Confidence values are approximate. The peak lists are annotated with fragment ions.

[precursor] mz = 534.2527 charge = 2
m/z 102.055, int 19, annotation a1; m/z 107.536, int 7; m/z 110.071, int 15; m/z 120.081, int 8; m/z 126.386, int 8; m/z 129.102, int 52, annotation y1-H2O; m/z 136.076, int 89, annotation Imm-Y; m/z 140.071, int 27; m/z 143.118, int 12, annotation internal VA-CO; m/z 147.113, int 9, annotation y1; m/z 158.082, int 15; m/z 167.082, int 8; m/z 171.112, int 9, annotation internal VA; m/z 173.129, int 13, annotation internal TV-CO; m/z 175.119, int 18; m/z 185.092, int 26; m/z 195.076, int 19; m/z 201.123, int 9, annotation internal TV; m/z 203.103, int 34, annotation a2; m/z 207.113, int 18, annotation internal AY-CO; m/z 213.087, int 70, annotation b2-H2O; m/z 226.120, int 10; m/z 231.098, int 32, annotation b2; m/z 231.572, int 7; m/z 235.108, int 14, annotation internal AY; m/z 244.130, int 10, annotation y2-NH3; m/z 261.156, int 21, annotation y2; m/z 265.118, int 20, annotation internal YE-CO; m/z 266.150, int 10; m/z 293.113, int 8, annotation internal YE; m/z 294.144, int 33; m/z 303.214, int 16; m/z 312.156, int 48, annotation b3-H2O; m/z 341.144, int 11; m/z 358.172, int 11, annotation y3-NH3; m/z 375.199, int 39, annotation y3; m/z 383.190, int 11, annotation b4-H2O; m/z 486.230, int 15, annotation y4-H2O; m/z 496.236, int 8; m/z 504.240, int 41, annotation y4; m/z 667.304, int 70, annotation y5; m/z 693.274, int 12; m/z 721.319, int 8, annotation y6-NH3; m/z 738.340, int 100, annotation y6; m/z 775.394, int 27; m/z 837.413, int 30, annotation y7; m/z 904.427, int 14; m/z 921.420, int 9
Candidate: ETVAYENNK
Estimated probability: 0.99
Other contenders: none
Mods: none
Theoretical neutral mass: 1066.4931 Da
Matched intensity: 72%
Bonds covered: 7 of 8
Residues whose order the peaks leave open: E1-T2

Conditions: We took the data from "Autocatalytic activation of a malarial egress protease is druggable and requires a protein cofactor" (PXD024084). The origin of the sample is Plasmodium falciparum 3D7. The study examines how the malaria parasite egress protease SERA6 is activated at egress. Internally HA-tagged SERA6 (SERA6-mTAP) was immunoprecipitated from schizonts sampled over the course of egress. Coomassie-stained gel bands were analysed by peptide mapping to define the processed SERA6 species and co-purifying proteins. Peptides were generated by digestion with trypsin. Recorded with HCD fragmentation (instrument: Orbitrap Fusion Lumos).